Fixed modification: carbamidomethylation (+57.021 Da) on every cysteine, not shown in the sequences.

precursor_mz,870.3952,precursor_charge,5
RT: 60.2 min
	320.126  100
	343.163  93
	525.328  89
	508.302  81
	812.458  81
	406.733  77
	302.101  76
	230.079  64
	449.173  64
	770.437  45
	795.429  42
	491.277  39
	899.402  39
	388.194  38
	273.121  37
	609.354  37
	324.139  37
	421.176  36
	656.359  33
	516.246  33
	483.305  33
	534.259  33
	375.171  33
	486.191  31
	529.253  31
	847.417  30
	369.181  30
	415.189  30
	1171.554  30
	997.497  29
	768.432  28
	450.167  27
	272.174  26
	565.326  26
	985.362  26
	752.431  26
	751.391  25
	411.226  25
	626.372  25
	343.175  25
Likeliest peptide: DNLLFGDEIITNGFHSCESDEEDRASHASSSDWTPRPR, about even, 60%; other, about even, 40%
Annotated peaks:
m/z 272.17: y2
m/z 525.33: y4
m/z 626.37: y5
m/z 812.46: y6
m/z 406.73: y6 2+
m/z 230.08: b2
m/z 343.16: b3
m/z 508.30: y4-NH3
m/z 609.35: y5-NH3
m/z 795.43: y6-NH3
m/z 997.50: y8-NH3
m/z 1171.55: y10-NH3
m/z 847.42: y15-NH3 2+
m/z 273.12: int. TNG
m/z 302.10: int. GDE
m/z 320.13: int. FGD
m/z 343.18: int. DRA

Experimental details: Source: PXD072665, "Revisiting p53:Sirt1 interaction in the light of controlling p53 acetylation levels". The biological material was derived from Homo sapiens. Sample conditions: material: recombinant Sirt1; treatment: DSBU cross-linking; extract: AspN and trypsin digest. Digested with trypsin.